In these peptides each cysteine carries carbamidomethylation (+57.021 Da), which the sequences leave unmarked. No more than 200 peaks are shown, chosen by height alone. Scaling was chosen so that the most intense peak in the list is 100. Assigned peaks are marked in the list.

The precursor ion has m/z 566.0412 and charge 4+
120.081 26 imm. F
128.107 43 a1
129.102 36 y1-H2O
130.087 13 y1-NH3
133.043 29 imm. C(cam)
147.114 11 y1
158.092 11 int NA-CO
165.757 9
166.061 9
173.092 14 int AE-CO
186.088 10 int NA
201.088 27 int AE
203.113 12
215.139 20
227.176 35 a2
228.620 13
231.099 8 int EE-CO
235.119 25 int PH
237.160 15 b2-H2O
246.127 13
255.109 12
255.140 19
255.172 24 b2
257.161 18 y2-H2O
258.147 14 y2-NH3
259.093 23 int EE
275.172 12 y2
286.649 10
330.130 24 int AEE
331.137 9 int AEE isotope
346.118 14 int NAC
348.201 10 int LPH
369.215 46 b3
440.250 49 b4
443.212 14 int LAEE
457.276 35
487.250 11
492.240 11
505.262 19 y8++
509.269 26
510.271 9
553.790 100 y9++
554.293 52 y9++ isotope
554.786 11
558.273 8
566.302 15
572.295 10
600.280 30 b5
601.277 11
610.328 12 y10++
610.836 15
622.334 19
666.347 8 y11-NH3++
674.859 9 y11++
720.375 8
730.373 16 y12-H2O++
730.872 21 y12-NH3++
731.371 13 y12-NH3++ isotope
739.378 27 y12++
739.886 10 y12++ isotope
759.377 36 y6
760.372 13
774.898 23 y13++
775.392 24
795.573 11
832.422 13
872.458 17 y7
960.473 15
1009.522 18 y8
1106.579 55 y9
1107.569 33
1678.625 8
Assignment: (ac)-LVNACLAEELPHIHAFEQK
ID confidence: 90%
Competing matches: none
Modifications: acetylation on the N-terminus
Elemental formula: C101H157N27O30S
Theoretical neutral mass: 2260.1310 Da
Explained intensity: 71%
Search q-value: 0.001
Protein match: BolA-like protein 2 (BOLA2, Q9H3K6)
Neutral mass: 2260.136 Da

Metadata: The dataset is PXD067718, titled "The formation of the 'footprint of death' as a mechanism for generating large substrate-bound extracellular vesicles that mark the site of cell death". The sample originates from Homo sapiens. The sample: strain: A431; treatment: BH3-mimetic cocktail (ABT-737 plus S63845); dose: 2.5 µM ABT-737, 0.5 µM S63845. Enzyme used for proteolysis: trypsin. Recorded with HCD fragmentation (instrument: Orbitrap Eclipse).